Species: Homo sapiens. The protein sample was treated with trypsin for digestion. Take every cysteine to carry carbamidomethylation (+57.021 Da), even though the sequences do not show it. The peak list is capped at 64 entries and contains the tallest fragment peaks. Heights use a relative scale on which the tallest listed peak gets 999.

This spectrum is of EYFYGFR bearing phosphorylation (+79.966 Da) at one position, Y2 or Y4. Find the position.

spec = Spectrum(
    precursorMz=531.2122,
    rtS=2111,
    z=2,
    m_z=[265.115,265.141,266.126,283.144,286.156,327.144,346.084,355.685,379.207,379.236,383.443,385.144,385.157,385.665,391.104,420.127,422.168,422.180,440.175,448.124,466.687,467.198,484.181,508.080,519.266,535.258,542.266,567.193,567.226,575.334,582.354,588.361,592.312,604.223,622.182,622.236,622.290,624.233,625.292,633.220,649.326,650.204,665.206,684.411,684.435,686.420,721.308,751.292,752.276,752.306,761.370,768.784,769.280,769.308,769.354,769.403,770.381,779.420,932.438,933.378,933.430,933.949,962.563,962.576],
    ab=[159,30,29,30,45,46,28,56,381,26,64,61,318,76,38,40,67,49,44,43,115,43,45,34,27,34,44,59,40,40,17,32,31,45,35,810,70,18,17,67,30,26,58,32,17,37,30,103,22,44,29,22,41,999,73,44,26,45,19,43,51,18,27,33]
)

It sits on Y4: EYFY(+79.97)GFR. Evidence: y5(2+) at 385.157, y4 at 622.236 and y5 at 769.308. Fits Y4. Does not fit Y2.

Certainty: 0.99
Ion assignments:
- a2, 265.115
- y3, 379.207
- y5(2+), 385.157
- int(FY(+79.97)), 391.104
- b3-H2O, 422.168
- b3, 440.175
- int(FY(+79.97)G), 448.124
- y6(2+), 466.687
- y4-H2O, 604.223
- y4, 622.236
- b4-H2O, 665.206
- y5-NH3, 752.276
- y5, 769.308